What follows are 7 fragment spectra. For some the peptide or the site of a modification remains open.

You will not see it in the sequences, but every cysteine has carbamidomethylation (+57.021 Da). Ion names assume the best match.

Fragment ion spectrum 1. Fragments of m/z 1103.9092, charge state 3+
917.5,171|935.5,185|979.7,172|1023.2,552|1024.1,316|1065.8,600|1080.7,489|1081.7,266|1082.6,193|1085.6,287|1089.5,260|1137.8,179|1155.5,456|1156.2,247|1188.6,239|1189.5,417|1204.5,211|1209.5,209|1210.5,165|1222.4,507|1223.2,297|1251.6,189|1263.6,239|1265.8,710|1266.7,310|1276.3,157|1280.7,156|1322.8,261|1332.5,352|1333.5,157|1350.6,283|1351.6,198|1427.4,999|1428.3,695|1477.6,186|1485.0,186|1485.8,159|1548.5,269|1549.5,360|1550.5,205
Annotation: y8 917.5; y10 +TA 1089.5; y11 +D 1204.5; y13 +CL 1477.6; y18^2+ 979.7; y19^2+ +S 1023.2; y20^2+ +D 1080.7; y23^2+ +GLL 1222.4; y24^2+ +S 1265.8; y27^2+ +PLL 1427.4; y28^2+ +D 1485.0; y29^2+ +E 1549.5; y30^3+ +P 1065.8; b12 1263.6; b13 +S 1350.6; b13 iso1 1351.6
Assignment: LPEDPLLSGLLDSPALKACLDTAVENMPSLK at M+2
Conf.: 90%

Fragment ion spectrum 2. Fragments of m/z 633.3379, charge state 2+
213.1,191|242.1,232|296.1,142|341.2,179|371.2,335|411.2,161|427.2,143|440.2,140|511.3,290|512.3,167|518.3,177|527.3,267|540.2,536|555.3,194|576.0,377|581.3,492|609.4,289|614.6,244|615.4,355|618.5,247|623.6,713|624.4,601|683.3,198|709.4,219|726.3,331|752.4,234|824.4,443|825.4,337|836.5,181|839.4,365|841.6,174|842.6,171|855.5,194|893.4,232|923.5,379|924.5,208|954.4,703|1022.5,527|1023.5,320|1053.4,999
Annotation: y2 +DR(+6) 296.1; y3 +D 411.2; y4 +E 540.2; y6 +LV 752.4; y7 +S 839.4; y8 +D 954.4; y9 +V 1053.4; y9^2+ 527.3; b2 +VL 213.1; b4 +VD 427.2; b7 +SLV 726.3; b8 +E 855.5; y9-H2O^2+ 518.3; b6-H2O 609.4
Assignment: VLVDSLVEDDR(+6)
Conf.: 99%

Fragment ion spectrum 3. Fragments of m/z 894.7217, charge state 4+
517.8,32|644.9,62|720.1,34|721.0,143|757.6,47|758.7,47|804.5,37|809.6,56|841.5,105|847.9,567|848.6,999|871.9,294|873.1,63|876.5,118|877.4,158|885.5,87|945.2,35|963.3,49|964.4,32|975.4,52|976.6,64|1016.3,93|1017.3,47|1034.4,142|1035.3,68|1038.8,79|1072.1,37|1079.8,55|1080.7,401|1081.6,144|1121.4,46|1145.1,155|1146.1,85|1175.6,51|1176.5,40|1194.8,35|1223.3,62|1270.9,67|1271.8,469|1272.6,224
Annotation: y18^2+ 1080.7; y18^3+ 721.0; y19^2+ +E 1145.1; y21^2+ +GV 1223.3; y22^2+ +P 1271.8; y22^3+ 848.6; y23^3+ +A 871.9; y30^3+ 1121.4; b9 963.3; b10 +A 1034.4; b10-H2O 1016.3; b9 iso1 964.4; b10-H2O iso1 1017.3; b10 iso1 1035.3
Assignment: ITFTGEADQAPGVEPGDIVLLLQEK(+4)EHEVFQR(+6)
Conf.: 90%

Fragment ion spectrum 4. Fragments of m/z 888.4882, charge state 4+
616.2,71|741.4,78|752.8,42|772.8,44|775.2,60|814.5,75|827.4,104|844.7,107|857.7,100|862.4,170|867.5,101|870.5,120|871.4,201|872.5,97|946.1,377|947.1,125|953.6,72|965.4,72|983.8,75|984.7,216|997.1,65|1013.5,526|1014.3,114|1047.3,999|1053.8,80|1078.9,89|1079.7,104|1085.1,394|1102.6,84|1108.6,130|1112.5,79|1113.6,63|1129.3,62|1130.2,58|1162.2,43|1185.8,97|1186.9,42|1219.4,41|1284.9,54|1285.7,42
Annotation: nothing assigned
Assignment: not identified

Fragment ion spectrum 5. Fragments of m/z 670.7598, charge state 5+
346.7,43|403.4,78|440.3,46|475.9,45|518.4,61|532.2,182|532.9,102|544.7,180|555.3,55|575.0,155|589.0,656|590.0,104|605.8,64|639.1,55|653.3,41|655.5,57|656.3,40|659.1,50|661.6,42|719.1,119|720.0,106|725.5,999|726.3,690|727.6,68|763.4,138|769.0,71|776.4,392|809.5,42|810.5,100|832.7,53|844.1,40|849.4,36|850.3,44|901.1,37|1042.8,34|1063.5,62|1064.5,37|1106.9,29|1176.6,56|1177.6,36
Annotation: y4 440.3; y5 +D 555.3; y6^2+ +H 346.7; y7^2+ +L 403.4; y13^2+ 719.1; y15^2+ +QV 832.7; y16^2+ +H 901.1; y19^3+ +PIY 725.5; y20^3+ +I 763.4; b7^2+ 475.9; b8 +L 1063.5; b8^2+ 532.2; b9 +I 1176.6; b9^2+ 589.0; b17^2+ 1042.8; b18^2+ +Q 1106.9; b5-H2O 656.3; b8 iso1 1064.5; b9 iso1 1177.6
Assignment: LK(+8)ER(+10)EEFLIPIYHQVAVQFADLHDTPGR(+10)
Conf.: 99%

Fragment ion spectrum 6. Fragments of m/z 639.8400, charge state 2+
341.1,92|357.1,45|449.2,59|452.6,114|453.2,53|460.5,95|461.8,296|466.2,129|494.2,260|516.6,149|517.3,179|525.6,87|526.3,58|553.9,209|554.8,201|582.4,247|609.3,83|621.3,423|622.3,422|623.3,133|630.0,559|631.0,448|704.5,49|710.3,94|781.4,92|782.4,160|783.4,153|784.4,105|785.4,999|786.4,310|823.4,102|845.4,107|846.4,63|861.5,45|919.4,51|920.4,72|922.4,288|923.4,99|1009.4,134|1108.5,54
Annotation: y4 494.2; y5 +D 609.3; y6 +T 710.3; y7 +L 823.4; y9 +GE 1009.4; y10 +V 1108.5; b8 785.4; b8 iso1 786.4
Assignment: VAVGELTDEDVK(+4)
Conf.: 99%

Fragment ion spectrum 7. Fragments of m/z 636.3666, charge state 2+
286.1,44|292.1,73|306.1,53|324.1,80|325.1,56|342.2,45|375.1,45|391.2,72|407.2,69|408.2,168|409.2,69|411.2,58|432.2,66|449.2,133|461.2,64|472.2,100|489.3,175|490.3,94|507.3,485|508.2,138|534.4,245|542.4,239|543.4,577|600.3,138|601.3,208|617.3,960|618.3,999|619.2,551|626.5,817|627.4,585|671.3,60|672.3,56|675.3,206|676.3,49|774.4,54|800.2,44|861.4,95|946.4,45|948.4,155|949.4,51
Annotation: y6 675.3; y7 +V 774.4; y8 +S 861.4; y9 +S 948.4; y10^2+ +H 543.4; b3 +SVH 324.1; b4 +S 411.2; y10-H2O^2+ 534.4; b3-H2O 306.1; y9 iso1 949.4
Assignment: SVHSSVPLLNSK(+4)
Conf.: 99%

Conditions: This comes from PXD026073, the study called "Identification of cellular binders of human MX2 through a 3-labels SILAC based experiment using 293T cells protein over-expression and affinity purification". The sample under study is from Homo sapiens. The peptides come from proteins digested with trypsin. Data were collected on LTQ Orbitrap Velos. Expect fragment mass errors of up to 0.5 m/z.